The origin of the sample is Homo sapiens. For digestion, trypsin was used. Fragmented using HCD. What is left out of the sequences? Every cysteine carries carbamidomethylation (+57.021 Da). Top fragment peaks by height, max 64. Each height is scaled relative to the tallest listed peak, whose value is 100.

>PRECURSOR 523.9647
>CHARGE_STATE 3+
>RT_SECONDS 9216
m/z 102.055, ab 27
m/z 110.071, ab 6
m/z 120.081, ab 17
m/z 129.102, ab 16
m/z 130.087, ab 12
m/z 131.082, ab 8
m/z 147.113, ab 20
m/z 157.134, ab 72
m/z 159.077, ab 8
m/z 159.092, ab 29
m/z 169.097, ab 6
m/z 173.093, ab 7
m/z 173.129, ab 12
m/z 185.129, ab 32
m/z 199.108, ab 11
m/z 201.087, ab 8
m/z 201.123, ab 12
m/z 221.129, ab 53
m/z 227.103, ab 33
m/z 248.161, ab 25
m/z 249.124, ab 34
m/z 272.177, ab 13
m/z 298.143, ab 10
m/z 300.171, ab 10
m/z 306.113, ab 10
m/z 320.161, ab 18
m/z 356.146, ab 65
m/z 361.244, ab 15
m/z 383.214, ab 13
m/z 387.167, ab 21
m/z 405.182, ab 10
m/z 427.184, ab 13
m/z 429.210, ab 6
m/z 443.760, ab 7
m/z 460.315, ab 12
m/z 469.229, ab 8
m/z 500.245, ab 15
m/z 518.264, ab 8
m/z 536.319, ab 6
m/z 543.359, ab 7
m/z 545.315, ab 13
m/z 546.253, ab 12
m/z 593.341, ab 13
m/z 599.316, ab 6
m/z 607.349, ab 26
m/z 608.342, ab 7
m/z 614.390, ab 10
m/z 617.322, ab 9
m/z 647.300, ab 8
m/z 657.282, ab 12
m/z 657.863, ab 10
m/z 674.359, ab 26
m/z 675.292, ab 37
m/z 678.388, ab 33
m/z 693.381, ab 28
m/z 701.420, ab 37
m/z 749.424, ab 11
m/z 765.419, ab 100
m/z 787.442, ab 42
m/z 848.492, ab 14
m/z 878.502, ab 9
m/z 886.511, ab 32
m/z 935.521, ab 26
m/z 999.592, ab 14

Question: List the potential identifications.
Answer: ALAEWLVLEANGRK 99%

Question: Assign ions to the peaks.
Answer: 147.113 [y1] | 545.315 [y5] | 674.359 [y6] | 787.442 [y7] | 886.511 [y8] | 443.760 [y8++] | 999.592 [y9] | 593.341 [y10++] | 657.863 [y11++] | 693.381 [y12++] | 185.129 [b2] | 129.102 [y1-H2O] | 130.087 [y1-NH3] | 157.134 [a2] | 387.167 [internal AEW] | 102.055 [Imm-E] | 159.092 [Imm-W]

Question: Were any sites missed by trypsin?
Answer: Missed after R13; count 1.

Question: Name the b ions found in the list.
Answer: b2.

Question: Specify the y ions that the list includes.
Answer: y1, y5, y6, y7, y8, y9, y10, y11 and y12.

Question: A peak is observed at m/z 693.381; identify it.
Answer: You are looking at y12++ at m/z 693.381, which corresponds to the last 12 residues (AEWLVLEANGRK), charge 2+.